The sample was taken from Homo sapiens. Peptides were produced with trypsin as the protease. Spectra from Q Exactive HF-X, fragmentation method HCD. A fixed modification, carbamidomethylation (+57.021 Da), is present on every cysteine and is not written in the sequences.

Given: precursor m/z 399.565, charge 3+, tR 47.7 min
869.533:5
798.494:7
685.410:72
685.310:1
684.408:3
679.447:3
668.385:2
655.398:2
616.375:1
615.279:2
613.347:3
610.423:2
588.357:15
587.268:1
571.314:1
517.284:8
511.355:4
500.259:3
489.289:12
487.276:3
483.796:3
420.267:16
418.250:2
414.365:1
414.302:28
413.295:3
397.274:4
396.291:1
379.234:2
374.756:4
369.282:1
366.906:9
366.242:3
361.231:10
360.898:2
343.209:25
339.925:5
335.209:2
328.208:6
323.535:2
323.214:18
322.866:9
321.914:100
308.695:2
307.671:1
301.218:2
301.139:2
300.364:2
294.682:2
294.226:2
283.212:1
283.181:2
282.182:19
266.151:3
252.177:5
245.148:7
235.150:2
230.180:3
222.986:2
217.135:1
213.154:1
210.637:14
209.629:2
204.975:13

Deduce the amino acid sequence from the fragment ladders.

In neutral form, the 3+ precursor at m/z 399.565 has a mass of 1195.673 Da.

y ladder, starting at 19.018 for water plus a proton, read from the C-terminus:
y? 252.177: +233.159 = a gap, left open
y? 323.214: +71.037 = A
y? 420.267: +97.053 = P
y? 587.268: +167.001 = S(+79.97)
Taking the last y ion from MH+ leaves 609.41 = a gap, left open

The b ions, taken from the N-terminus, build up from a proton (1.007):
b? 230.180: +229.173 = a gap, left open
b? 301.218: +71.038 = A
b? 414.302: +113.084 = L/I
b? 511.355: +97.053 = P
b? 610.423: +99.068 = V

Combined: [229.173]ALPVS[+79.9663]PA[233.159]. These steps give only the mass of each gap. L is written for L/I.

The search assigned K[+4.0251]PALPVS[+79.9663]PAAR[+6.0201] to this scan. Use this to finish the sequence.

Gap 229.173 -> K[+4.0251]P (229.173)
Gap 233.159 -> AR[+6.0201] (233.158)
Peptide mass: 1195.672 Da (calculated).

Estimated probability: 99%
Marked peaks:
y7-98	685.41
b4	414.30
y7-98(2+)	343.21
internal PAL	282.18
y3	323.21
y4	420.27
y6-98	588.36
y4(2+)	210.64
y5-98	489.29
parent-98(3+)	366.91
y5-98(2+)	245.15
y8-98	798.49
y2	252.18
y9-98	869.53
b5	511.36
b4-17	397.27
y10-98(2+)	483.80
b7-98	679.45
b2	230.18
b6	610.42
b3	301.22
y6-98(2+)	294.68
internal PALP	379.23
y2-17	235.15
b4-18	396.29
y5	587.27
b2-17	213.15